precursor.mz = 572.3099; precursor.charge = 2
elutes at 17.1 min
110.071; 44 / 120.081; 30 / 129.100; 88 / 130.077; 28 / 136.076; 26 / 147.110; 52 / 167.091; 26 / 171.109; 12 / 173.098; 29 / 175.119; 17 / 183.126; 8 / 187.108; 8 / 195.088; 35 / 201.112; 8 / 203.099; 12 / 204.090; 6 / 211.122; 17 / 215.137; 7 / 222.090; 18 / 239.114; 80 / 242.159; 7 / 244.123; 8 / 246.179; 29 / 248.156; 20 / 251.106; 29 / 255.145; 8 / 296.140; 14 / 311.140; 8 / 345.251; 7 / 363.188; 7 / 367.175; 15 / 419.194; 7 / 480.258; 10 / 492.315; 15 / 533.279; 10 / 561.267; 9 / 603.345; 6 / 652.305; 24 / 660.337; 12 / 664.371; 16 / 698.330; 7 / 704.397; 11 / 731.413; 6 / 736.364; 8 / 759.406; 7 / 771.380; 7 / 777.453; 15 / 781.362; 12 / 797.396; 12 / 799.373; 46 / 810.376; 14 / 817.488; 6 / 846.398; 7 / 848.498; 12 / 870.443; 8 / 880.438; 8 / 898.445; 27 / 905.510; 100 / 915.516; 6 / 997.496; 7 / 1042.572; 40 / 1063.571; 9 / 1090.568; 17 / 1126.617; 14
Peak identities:
147.110: y1
246.179: y2
345.251: y3
492.315: y4
664.371: y6
777.453: y7
848.498: y8
905.510: y9
1042.572: y10
239.114: b2
296.140: b3
367.175: b4
480.258: b5
652.305: b7
799.373: b8
898.445: b9
997.496: b10
781.362: b8-H2O
880.438: b9-H2O
211.122: a2
771.380: a8
167.091: int. HG-CO
195.088: int. HG
419.194: int. GDFV
110.071: immonium H
120.081: immonium F
Leading candidate: THGAIGDFVVK [99%]
Modified residues: none | Chemical formula: C52H82N14O15 | Theoretical neutral mass: 1142.6084 Da | Precursor mass error: -2.8 ppm | Intensity explained: 57% | Cleavages seen: 9 of 10 | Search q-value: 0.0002 | Order not shown by the fragments: G6-D7

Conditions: Digestion of the proteins employed trypsin.